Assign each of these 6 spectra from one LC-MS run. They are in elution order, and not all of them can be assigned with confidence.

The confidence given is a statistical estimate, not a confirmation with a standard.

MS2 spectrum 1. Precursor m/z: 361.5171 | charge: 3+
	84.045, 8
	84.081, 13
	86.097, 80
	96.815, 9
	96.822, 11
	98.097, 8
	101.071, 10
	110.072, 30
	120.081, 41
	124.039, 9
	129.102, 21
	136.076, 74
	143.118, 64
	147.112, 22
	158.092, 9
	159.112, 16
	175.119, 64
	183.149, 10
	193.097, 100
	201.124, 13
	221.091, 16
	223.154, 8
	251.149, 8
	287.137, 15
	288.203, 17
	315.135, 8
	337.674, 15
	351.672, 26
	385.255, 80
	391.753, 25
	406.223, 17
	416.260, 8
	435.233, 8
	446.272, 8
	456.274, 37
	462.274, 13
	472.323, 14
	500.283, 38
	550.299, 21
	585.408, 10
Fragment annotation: none made
Interpretation: unknown

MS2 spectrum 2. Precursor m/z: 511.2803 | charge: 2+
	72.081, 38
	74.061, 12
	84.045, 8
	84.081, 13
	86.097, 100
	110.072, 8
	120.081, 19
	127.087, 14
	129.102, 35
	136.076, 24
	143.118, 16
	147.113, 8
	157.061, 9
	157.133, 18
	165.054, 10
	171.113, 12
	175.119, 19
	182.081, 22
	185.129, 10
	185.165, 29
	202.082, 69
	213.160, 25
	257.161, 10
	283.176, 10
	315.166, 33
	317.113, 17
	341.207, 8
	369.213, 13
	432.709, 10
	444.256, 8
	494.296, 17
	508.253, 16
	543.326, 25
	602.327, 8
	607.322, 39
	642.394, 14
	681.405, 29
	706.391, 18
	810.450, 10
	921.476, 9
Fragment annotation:
175.12 → y1+ +R
508.25 → y4+ +SVM[+15.9949]
607.32 → y5+ +V
706.39 → y6+ +V
202.08 → b2+ +SN
315.17 → b3+ +L
444.26 → y4-CH4SO+
543.33 → y5-CH4SO+
642.39 → y6-CH4SO+
185.17 → internal LV-CO
213.16 → internal LV
72.08 → immonium V
86.10 → immonium L/I
Interpretation: SNLVVSVM[+15.9949]R as its M+1 isotope
ID confidence: high, 99%

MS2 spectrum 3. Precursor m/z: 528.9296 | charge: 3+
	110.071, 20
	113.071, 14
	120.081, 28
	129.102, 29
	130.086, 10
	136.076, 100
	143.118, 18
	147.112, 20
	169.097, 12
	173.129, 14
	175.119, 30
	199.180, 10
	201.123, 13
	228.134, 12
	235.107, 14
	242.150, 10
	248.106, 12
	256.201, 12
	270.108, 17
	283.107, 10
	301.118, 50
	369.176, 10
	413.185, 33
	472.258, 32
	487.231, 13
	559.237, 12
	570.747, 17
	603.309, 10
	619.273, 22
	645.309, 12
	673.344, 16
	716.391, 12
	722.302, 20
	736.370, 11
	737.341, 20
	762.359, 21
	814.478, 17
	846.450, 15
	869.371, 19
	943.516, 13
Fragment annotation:
147.11 → y1+ +K
129.10 → y1-H2O+
130.09 → y1-NH3+
110.07 → immonium H
136.08 → immonium Y
Interpretation: HLEGELHSLEEYK as its M+1 isotope
ID confidence: low, 45%
Also possible: something unlisted - low, 55%

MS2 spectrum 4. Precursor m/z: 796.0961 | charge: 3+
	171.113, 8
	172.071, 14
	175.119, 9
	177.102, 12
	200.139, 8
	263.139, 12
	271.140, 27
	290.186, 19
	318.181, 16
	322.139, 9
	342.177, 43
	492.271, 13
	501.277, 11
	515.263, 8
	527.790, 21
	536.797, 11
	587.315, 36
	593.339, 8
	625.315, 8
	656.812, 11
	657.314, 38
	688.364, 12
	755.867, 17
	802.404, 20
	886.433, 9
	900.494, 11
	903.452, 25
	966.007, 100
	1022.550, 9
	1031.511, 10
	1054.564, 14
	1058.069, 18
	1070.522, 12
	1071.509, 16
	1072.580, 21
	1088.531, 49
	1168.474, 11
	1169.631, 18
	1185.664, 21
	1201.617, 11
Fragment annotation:
587.32 → y7+
688.36 → y8+ +T
802.40 → y9+ +N
903.45 → y10+ +T
1031.51 → y11+ +Q
1088.53 → y12+ +G
1201.62 → y13+ +I
171.11 → b2+ +AV
900.49 → b9+
501.28 → b10++ +T
1072.58 → b11+ +A
536.80 → b11++
1185.66 → b12+ +L
593.34 → b12++
200.14 → y2-H2O+
886.43 → y10-NH3+
1070.52 → y12-H2O+
1071.51 → y12-NH3+
492.27 → b10-H2O++
1054.56 → b11-H2O+
527.79 → b11-H2O++
Interpretation: AVAIMK[+57.0215]SAATALIGQTNTPASGGAK
ID confidence: very low, 20%
Also possible: AVAIM[+57.0215]KSAATALIGQTNTPASGGAK - very low, 15%; something unlisted - medium, 65%
These differ only in where the modification sits.

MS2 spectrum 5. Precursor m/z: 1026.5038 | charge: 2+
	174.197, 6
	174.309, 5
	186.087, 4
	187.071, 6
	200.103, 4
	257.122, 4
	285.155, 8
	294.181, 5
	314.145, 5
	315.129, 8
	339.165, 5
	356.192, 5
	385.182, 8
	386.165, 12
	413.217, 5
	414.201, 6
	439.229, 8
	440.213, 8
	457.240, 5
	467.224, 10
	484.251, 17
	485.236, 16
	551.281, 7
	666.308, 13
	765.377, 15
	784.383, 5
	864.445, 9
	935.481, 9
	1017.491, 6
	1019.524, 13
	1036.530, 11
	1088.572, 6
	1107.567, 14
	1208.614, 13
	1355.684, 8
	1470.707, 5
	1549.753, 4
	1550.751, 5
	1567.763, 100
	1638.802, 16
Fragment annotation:
294.18 → y2+ +FK
551.28 → y4+ +QE
666.31 → y5+ +D
765.38 → y6+ +V
864.45 → y7+ +V
935.48 → y8+ +A
1036.53 → y9+ +T
1107.57 → y10+ +A
1208.61 → y11+ +T
1355.68 → y12+ +F
1470.71 → y13+ +D
1567.76 → y14+ +P
784.38 → y14++
1638.80 → y15+ +A
285.16 → b3+ +VGQ
413.22 → b4+ +Q
484.25 → b5+ +A
1549.75 → y14-H2O+
467.22 → b5-NH3+
1017.49 → precursor-NH3++
186.09 → internal GQ
200.10 → internal QA
257.12 → internal QQ
314.15 → internal GQQ
385.18 → internal GQQA
1550.75 → y14-H2O+ isotope
Interpretation: VGQQAPDFTATAVVDQEFK as its M+1 isotope
ID confidence: fairly high, 85%
Also possible: something unlisted - very low, 15%

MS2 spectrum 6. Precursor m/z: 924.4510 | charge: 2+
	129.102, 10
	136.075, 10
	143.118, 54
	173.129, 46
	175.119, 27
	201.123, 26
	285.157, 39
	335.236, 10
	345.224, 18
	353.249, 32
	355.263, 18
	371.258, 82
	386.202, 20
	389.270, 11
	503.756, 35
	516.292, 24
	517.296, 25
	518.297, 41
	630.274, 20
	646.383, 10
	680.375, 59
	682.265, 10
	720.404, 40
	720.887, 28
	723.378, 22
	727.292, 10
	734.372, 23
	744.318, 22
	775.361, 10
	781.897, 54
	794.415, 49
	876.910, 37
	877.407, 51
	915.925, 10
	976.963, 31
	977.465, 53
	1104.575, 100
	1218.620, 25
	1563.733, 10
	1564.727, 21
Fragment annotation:
175.12 → y1+ +R
345.22 → y3+ +GI
723.38 → y6+ +SQY
794.42 → y7+ +A
1104.58 → y10+ +PNV
1218.62 → y11+ +N
1563.73 → y14+ +TDE
285.16 → b2+ +[+57.0215]-LN
386.20 → b3+ +T
630.27 → b5+ +DE
744.32 → b6+ +N
727.29 → b6-NH3+
143.12 → a1+
915.93 → precursor-NH3++
136.08 → immonium Y
Interpretation: [+57.0215]-LNTDENPNVASQYGIR
ID confidence: medium, 65%
Also possible: something unlisted - very low, 35%

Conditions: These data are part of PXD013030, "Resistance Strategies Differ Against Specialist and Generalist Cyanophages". Recorded for this sample: organism: Synechococcus; treatment: cyanophage infection. The proteins had been digested by trypsin. Data were collected with HCD fragmentation on Q Exactive.